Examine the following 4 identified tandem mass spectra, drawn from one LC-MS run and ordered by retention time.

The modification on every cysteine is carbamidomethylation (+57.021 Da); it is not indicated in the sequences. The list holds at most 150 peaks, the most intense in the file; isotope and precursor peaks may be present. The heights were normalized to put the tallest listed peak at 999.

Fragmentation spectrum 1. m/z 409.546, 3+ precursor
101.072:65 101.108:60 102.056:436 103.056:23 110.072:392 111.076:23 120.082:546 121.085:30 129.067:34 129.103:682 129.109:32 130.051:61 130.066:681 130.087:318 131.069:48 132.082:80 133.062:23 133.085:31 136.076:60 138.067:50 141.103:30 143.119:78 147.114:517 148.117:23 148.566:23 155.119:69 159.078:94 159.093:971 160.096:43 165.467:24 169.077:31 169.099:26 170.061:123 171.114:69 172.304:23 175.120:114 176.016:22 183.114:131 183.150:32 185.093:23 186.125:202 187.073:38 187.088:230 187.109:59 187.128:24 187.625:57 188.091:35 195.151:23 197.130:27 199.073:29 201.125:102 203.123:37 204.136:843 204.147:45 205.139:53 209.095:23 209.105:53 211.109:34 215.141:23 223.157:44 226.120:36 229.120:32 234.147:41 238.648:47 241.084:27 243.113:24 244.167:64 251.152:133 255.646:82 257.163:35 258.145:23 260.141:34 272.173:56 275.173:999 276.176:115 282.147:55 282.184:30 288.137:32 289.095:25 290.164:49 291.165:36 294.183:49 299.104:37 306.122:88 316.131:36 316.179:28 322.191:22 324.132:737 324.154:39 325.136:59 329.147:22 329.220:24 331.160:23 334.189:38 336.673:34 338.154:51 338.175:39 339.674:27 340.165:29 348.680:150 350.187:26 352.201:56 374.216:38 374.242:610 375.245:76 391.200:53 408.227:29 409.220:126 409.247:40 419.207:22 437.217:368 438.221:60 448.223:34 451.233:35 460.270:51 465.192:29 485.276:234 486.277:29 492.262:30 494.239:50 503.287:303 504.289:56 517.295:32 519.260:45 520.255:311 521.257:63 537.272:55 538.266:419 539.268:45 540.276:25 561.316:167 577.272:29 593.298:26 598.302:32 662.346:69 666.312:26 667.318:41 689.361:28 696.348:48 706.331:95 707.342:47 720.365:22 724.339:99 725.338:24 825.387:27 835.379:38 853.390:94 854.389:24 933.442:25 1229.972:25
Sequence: DAHLTWEVAGK - 0.99
Modified residues: none
Order not shown by the fragments: D1-A2
Fragment assignments: 101.072: int AG-CO; 101.108: Imm-K; 102.056: Imm-E; 110.072: Imm-H; 111.076: Imm-H isotope; 129.067: int AG; 129.103: y1-H2O; 130.087: y1-NH3; 143.119: int VA-CO; 147.114: y1; 148.117: y1 isotope; 159.078: a2; 159.093: Imm-W; 160.096: Imm-W isotope; 171.114: int VA; 186.125: y2-H2O; 187.073: b2; 187.109: y2-NH3; 187.625: y4++; 197.130: int LT-H2O; 201.125: int EV-CO; 204.136: y2; 205.139: y2 isotope; 209.105: int AH; 211.109: int EV-H2O; 215.141: int LT; 223.157: int HL-CO; 229.120: int EV; 251.152: int HL; 257.163: y3-H2O; 258.145: y3-NH3; 260.141: int TW-CO; 275.173: y3; 276.176: y3 isotope; 288.137: int TW; 306.122: b3-H2O; 316.131: int WE; 322.191: int AHL; 324.132: b3; 325.136: b3 isotope; 334.189: int HLT-H2O; 336.673: y6-NH3++; 352.201: int HLT; 374.242: y4; 375.245: y4 isotope; 409.220: a4; 419.207: b4-H2O; 437.217: b4; 438.221: b4 isotope; 485.276: y5-H2O; 486.277: y5-H2O isotope; 503.287: y5; 520.255: b5-H2O; 521.257: b5-H2O isotope; 538.266: b5; 539.268: b5 isotope; 540.276: b5 2nd isotope; 689.361: y6; 706.331: b6-H2O; 835.379: b7-H2O; 853.390: b7; 854.389: b7 isotope
Probable co-eluting peptide: FKDLGEENFK, 3+, precursor 409.54. Ions: 294.183: y2; 391.200: b3; 408.227: y3; 504.289: b4; 537.272: y4; 666.312: y5; 933.442: b8

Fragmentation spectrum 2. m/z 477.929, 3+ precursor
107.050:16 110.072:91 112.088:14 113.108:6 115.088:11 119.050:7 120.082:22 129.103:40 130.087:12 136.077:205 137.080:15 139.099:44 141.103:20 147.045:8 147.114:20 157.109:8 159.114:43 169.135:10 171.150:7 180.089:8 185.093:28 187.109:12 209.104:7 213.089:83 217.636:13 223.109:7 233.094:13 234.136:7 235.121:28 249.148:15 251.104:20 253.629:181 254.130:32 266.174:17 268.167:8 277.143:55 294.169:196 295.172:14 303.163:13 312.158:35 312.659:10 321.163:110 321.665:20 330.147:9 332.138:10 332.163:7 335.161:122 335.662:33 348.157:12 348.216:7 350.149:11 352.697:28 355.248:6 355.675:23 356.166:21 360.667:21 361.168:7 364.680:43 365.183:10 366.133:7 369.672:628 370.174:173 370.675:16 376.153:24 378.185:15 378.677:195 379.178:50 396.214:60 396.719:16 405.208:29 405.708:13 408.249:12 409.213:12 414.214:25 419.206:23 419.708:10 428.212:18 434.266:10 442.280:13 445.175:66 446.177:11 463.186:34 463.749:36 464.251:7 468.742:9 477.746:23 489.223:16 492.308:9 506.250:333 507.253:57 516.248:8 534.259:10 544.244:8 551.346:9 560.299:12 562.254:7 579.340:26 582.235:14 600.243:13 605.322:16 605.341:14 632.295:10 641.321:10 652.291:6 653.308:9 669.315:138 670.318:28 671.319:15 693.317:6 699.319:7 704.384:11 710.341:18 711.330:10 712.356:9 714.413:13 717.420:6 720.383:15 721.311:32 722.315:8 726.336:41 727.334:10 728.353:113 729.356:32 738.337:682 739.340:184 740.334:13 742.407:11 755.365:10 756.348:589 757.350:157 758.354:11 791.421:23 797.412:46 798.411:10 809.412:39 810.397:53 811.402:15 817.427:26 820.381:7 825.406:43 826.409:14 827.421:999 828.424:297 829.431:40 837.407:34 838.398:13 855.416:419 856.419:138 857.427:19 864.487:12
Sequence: IEANVNSVVTEEK - 0.90
Modified residues: none
Order not shown by the fragments: I1-N4, V5-N6, T10-E12
Fragment assignments: 129.103: y1-H2O; 130.087: y1-NH3; 147.114: y1; 253.629: y4++; 254.130: y4++ isotope; 303.163: y5++; 352.697: y6++; 396.214: y7++; 396.719: y7++ isotope; 428.212: b4; 489.223: y4-NH3; 506.250: y4; 507.253: y4 isotope; 605.322: y5; 704.384: y6; 711.330: b7-NH3; 728.353: b7; 729.356: b7 isotope; 791.421: y7; 809.412: b8-H2O; 810.397: b8-NH3; 811.402: b8-NH3 isotope; 827.421: b8; 828.424: b8 isotope; 829.431: b8 2nd isotope

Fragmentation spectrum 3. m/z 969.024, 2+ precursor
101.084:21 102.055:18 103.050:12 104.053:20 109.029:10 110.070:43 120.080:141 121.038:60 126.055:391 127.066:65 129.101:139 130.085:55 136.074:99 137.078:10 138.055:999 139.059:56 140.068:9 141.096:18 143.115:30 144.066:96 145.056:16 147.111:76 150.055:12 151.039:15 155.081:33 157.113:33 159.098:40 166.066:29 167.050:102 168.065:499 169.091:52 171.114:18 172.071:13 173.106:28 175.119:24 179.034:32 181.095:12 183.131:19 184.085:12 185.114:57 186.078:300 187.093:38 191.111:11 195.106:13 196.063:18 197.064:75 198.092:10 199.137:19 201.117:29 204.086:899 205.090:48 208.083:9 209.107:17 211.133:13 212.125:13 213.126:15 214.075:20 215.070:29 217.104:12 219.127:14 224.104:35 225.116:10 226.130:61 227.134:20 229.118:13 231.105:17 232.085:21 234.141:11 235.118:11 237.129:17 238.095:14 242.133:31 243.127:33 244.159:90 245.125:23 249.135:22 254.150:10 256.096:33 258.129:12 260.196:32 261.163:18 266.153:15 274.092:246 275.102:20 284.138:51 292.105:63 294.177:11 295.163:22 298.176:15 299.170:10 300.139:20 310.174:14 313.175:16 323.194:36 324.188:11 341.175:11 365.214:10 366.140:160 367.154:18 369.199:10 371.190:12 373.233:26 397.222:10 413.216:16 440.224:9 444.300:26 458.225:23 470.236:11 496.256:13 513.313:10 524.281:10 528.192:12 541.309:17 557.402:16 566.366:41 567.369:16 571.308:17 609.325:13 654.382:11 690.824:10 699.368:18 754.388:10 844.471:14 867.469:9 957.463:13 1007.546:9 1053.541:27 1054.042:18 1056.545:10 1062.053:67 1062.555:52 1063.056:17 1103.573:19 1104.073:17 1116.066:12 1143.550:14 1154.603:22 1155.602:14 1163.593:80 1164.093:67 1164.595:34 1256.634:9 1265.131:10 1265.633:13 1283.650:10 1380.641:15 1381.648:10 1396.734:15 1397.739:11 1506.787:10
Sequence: KNQGILEFYGDDIALLK - 0.90
Modified residues: none
Order not shown by the fragments: K1-I5, G10-D12, I13-L15
Fragment assignments: 102.055: Imm-E; 120.080: Imm-F; 129.101: y1-H2O; 130.085: y1-NH3; 136.074: Imm-Y; 137.078: Imm-Y isotope; 147.111: y1; 260.196: y2; 513.313: a5; 524.281: b5-NH3; 541.309: b5; 557.402: y5; 654.382: b6; 690.824: b12++; 844.471: y8; 1007.546: y9; 1154.603: y10; 1155.602: y10 isotope; 1283.650: y11; 1380.641: b12; 1381.648: b12 isotope; 1396.734: y12; 1397.739: y12 isotope

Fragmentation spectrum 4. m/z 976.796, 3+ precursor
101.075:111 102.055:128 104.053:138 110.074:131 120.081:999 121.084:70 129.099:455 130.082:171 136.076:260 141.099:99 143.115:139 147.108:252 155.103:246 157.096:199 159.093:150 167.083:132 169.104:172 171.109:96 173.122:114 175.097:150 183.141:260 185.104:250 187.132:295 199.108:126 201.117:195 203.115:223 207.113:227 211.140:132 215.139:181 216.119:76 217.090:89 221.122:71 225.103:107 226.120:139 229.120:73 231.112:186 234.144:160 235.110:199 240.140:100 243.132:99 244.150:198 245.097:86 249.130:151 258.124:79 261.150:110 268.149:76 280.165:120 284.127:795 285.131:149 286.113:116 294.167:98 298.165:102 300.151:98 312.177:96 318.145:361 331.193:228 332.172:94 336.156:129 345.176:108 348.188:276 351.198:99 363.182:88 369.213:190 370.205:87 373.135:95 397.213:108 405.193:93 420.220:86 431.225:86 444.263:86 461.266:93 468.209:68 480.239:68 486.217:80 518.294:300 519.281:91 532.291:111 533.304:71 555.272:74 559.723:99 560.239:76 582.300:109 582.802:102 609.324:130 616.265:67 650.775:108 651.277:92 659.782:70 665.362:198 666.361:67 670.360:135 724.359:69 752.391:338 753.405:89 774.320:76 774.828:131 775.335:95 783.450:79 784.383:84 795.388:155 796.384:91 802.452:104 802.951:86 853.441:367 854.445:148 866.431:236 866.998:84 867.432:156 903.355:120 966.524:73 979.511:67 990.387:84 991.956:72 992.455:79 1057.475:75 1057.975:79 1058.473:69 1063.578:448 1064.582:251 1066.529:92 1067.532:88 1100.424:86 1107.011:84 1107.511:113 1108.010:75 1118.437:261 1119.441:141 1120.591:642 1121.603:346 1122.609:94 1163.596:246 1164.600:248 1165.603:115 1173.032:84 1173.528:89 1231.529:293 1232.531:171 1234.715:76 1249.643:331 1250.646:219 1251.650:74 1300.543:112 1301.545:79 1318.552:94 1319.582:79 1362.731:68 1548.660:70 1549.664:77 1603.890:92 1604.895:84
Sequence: FSDEGTHESQISFTIEGPLTSFGLSNK - 0.99
Modified residues: none
Order not shown by the fragments: F1-S2, D3-E8, F13-T14, S25-K27
Fragment assignments: 102.055: Imm-E; 110.074: Imm-H; 120.081: Imm-F; 121.084: Imm-F isotope; 207.113: a2; 235.110: b2; 318.145: int SFT-H2O; 336.156: int SFT; 348.188: y3; 369.213: int GPLT; 461.266: y4; 518.294: y5; 532.291: y10++; 559.723: b10++; 616.265: b11++; 650.775: b12-H2O++; 651.277: b12-H2O++ isotope; 659.782: b12++; 665.362: y6; 666.361: y6 isotope; 752.391: y7; 774.828: b14-H2O++; 775.335: b14-H2O++ isotope; 853.441: y8; 854.445: y8 isotope; 903.355: b8; 966.524: y9; 990.387: b9; 1063.578: y10; 1064.582: y10 isotope; 1100.424: b10-H2O; 1118.437: b10; 1119.441: b10 isotope; 1120.591: y11; 1121.603: y11 isotope; 1122.609: y11 2nd isotope; 1231.529: b11; 1232.531: b11 isotope; 1249.643: y12; 1250.646: y12 isotope; 1251.650: y12 2nd isotope; 1300.543: b12-H2O; 1301.545: b12-H2O isotope; 1318.552: b12; 1362.731: y13; 1548.660: b14-H2O; 1549.664: b14-NH3

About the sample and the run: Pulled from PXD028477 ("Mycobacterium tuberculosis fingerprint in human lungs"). Species listed for the study: Homo sapiens and Mycobacterium tuberculosis H37Rv. EBC lyophilised; 35 µg protein in 5% SDS, TCEP/chloroacetamide, S-Trap trypsin digestion; nanoLC C18 50 cm, 60 min gradient, Q Exactive HF-X DDA top12 HCD; Mascot search against human and M. tuberculosis H37Rv. The digesting enzyme was trypsin. Instrument of acquisition: Q Exactive HF-X.